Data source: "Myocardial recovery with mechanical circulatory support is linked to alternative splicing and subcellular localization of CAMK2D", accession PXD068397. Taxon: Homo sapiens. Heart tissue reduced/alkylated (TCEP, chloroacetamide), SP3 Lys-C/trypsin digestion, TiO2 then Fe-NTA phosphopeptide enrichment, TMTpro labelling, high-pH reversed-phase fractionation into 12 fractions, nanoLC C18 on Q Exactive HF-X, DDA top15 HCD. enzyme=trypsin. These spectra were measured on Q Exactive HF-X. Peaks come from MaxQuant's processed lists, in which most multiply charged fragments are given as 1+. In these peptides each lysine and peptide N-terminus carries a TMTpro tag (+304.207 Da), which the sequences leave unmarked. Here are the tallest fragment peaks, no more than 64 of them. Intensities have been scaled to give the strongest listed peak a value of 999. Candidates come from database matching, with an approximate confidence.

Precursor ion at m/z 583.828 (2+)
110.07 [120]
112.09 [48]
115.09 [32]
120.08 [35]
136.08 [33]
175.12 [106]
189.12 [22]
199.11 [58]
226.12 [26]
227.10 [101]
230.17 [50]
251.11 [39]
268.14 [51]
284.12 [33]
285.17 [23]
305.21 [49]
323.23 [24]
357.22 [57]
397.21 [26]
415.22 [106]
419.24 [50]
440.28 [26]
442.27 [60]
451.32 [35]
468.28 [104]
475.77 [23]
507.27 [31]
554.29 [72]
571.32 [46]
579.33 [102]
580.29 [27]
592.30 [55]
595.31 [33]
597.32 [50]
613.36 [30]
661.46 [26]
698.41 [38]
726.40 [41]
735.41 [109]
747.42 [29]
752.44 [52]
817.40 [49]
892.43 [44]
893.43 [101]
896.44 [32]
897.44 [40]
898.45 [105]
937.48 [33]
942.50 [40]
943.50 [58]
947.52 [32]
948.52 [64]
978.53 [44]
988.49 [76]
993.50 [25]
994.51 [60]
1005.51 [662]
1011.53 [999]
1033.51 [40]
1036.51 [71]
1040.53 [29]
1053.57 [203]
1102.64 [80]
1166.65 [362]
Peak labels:
112.09 → imm R-NH3
136.08 → imm Y
189.12 → y2
305.21 → cleaved tag
397.21 → y4-H2O
415.22 → y4
440.28 → a1
468.28 → b1
554.29 → y5-NH3
571.32 → y5
735.41 → b3-NH3
752.44 → b3
978.53 → b5
1166.65 → prec
Match: YQRPEGL [good]
Mods: only the fixed ones; Molecular formula: C46[13C]7H84N12[15N]2O15; Share of listed intensity explained: 21%; Cleavages seen: 4 of 6; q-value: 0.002; Protein match: Probable cytosolic iron-sulfur protein assembly protein CIAO1 (CIAO1, O76071); Residues: 333-339; Taxon: Homo sapiens; Observed mass: 1165.641 Da